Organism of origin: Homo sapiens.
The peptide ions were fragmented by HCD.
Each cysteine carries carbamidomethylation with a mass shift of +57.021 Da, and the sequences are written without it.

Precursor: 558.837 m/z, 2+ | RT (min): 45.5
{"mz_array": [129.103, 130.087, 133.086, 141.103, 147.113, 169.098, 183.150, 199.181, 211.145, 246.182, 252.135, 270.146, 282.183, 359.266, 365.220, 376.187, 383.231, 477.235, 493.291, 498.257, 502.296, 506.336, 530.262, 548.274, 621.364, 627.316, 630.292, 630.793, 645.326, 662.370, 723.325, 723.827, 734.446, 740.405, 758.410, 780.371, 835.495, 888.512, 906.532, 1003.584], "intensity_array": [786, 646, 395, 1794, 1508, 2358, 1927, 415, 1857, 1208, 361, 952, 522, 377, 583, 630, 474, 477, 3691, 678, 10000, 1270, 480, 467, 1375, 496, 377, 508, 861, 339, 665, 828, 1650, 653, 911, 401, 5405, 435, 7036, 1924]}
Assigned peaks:
mz,ion
147.113,y1+ +K
246.182,y2+ +V
359.266,y3+ +I
506.336,y4+ +F
621.364,y5+ +D
734.446,y6+ +I
835.495,y7+ +T
906.532,y8+ +A
1003.584,y9+ +P
502.296,y9++
211.145,b2+ +LP
282.183,b3+ +A
383.231,b4+ +T
758.410,b7+ +IDF
129.103,y1-H2O+
130.087,y1-NH3+
493.291,y9-H2O++
365.220,b4-H2O+
740.405,b7-H2O+
183.150,a2+
141.103,internal PA-CO
169.098,internal PA
252.135,internal PAT-H2O
270.146,internal PAT
376.187,internal IDF
477.235,internal TIDF
498.257,internal PATID
645.326,internal PATIDF
Proposed peptide: LPATIDFIVK, probability 99%
Modified residues: none; Formula: C54H89N11O14; Monoisotopic mass: 1115.6590 Da; Matched intensity: 90%; Backbone bonds with an ion: 9 of 9; From protein: Gastric triacylglycerol lipase (LIPF, P07098); Protein positions: 150-159; Protein's organism: Homo sapiens; Neutral mass: 1115.659 Da; Order not fixed by the main ion series: none